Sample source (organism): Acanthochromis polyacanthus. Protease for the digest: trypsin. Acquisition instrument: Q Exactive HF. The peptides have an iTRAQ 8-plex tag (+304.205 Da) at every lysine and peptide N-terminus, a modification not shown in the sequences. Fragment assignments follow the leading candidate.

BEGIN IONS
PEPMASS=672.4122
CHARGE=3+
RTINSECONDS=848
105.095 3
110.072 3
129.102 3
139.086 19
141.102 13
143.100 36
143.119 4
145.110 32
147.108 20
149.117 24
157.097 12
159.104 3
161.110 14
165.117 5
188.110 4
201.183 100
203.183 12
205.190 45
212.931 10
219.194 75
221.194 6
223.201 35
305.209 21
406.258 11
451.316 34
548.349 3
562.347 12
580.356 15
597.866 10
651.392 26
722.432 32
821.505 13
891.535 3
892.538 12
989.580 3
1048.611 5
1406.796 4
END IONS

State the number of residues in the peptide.
11 residues.

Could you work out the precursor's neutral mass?
Subtract 1.00728 from the m/z and multiply the result by 3: 2014.215 Da.

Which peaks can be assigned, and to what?
305.209 -> cleaved tag, 406.258 -> b1, 451.316 -> y1, 562.347 -> b5++, 580.356 -> y2, 597.866 -> b6++, 651.392 -> y3, 722.432 -> y4, 821.505 -> y5, 892.538 -> y6, 1048.611 -> y8

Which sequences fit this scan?
TKEGVAVAAEK
Certainty: 99%
Next best: nothing close

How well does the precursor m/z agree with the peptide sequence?
The mass error is -2.1 ppm, as the calculated m/z is 672.4136.